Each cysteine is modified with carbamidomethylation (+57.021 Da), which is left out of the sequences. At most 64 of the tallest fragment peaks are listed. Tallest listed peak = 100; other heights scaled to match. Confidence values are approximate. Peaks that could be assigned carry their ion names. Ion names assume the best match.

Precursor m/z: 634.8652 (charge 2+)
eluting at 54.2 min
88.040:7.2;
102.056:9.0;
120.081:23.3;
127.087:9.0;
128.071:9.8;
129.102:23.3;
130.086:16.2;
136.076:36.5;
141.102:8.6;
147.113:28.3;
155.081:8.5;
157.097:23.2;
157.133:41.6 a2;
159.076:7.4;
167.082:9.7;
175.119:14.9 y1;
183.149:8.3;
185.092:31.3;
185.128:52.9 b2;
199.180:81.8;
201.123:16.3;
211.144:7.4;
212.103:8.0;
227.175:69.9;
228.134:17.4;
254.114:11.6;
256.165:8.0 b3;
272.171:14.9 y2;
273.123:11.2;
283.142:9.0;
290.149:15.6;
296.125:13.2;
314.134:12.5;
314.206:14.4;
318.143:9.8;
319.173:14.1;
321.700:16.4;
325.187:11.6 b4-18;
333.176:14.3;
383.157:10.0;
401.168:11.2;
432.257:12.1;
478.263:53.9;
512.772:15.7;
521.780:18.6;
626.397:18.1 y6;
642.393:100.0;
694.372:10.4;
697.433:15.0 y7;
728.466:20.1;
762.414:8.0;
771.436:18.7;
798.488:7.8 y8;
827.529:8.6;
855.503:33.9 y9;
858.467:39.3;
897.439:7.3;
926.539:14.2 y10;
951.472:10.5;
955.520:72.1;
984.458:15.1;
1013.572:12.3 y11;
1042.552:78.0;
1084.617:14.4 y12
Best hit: ALASAGTAGALLPR [fairly high]
PTMs: none
Bonds covered: 9 of 13
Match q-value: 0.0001
Protein: Non-ribosomal peptide synthase (MXAN_4598, Q1D3K7)
Protein's organism: Myxococcus xanthus
Order not shown by the fragments: A1-L2, G9-L12

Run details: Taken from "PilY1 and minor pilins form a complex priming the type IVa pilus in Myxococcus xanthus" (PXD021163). The sample derives from Myxococcus xanthus DK 1622. Sample conditions: strain: DK1622 derivative. Digested with trypsin. The spectra were recorded on Q Exactive.